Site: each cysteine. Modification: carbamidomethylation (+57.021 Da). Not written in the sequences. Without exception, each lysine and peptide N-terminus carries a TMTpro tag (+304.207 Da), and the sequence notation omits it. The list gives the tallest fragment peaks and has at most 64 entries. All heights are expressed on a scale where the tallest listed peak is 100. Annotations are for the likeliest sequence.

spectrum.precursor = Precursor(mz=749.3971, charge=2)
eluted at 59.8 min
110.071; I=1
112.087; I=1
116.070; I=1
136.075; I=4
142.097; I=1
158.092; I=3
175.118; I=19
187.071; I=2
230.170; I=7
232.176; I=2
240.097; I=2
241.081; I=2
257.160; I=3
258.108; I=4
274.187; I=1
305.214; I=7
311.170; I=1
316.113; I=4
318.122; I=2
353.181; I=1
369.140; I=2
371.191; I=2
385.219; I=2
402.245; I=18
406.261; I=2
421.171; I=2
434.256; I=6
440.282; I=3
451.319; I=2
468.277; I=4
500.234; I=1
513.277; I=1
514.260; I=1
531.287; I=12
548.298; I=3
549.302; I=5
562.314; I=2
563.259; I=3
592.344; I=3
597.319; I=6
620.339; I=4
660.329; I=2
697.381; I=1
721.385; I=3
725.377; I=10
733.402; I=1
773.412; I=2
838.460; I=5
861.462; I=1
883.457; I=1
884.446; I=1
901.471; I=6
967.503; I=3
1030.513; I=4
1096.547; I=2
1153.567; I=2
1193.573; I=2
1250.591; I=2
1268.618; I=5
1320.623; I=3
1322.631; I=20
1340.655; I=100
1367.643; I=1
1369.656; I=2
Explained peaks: {"175.118": "y1 +R", "274.187": "y2 +V", "402.245": "y4 +GA", "531.287": "y5 +E", "660.329": "y6 +E", "773.412": "y7 +I", "901.471": "y8 +Q", "1030.513": "y9 +E", "468.277": "b1 +Y", "597.319": "b2 +E", "725.377": "b3 +Q", "838.460": "b4 +I", "967.503": "b5 +E", "1096.547": "b6 +E", "1153.567": "b7 +G", "158.092": "y1-17", "257.160": "y2-17", "385.219": "y4-17", "513.277": "y5-18", "514.260": "y5-17", "883.457": "y8-18", "884.446": "y8-17", "440.282": "a1", "697.381": "a3", "240.097": "internal-EGA-18", "258.108": "internal-EGA", "316.113": "internal-EEG", "353.181": "internal-EQI-18", "371.191": "internal-EQI", "500.234": "internal-EQIE", "112.087": "immonium R-17", "136.075": "immonium Y", "305.214": "tag ion"}
Rank 1: YEQIEEGAVR
Estimated confidence: secure
Alternatives: nothing close
Mods: only the fixed ones; Molecular formula: C59[13C]7H105N15[15N]2O22; Species: Mus musculus

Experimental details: Origin (species): Mus musculus. The sample: material: chondrocytes; extract: total protein (unenriched); fraction: 11. Digestion: trypsin. These spectra were measured on Orbitrap Fusion Lumos.